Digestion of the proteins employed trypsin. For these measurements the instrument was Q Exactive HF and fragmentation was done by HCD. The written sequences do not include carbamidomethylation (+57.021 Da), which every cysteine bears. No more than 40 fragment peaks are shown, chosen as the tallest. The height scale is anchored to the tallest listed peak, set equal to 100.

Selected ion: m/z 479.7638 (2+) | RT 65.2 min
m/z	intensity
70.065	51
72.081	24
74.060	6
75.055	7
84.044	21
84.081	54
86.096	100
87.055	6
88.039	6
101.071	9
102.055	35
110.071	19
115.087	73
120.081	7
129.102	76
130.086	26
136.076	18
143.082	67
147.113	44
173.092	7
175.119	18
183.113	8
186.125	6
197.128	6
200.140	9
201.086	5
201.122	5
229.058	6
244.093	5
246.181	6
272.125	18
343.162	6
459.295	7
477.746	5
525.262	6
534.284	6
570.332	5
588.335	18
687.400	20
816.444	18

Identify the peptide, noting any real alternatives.
1. AAEVENVVK - almost certain, 99%

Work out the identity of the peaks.
147.113 = y1; 246.181 = y2; 459.295 = y4; 588.335 = y5; 687.400 = y6; 816.444 = y7; 143.082 = b2; 272.125 = b3; 129.102 = y1-H2O; 130.086 = y1-NH3; 570.332 = y5-H2O; 115.087 = a2; 343.162 = internal VEN; 72.081 = V immonium; 84.044 = E-H2O immonium; 84.081 = K-NH3 immonium; 87.055 = N immonium; 102.055 = E immonium

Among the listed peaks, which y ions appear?
y1, y2, y4, y5, y6 and y7.

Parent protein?
Plant Late Embryo Abundant (LEA) related (lea-1, H2FLL1), residues 1272 to 1280.